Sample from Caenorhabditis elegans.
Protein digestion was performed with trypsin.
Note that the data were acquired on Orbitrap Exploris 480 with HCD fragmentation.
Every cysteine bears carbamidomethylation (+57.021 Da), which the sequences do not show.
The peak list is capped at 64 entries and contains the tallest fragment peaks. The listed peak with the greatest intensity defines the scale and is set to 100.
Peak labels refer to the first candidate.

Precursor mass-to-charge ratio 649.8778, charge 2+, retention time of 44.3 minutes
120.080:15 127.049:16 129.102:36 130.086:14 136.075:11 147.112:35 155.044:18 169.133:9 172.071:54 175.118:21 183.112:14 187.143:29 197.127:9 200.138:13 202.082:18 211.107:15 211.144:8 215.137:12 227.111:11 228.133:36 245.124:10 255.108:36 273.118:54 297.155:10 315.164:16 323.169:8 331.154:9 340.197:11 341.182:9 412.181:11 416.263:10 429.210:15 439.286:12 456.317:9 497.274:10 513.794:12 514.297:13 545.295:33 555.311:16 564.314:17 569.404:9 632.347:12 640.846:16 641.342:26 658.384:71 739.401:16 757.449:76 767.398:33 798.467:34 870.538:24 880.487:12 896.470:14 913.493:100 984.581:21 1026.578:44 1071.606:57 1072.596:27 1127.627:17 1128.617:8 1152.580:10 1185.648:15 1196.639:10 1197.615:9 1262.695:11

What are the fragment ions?
y1 175.118
y3 416.263
y4 545.295
y5 658.384
y6 757.449
y7 870.538
y8 984.581
y9 1071.606
y10 1185.648
b2 228.133
b3 315.164
b4 429.210
b2-NH3 211.107
b3-H2O 297.155
b4-NH3 412.181
a2 200.138

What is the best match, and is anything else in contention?
INSNLVLEQLR (99%)

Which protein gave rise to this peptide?
Myosin-11 (nmy-1, Q20641), residues 689 to 699.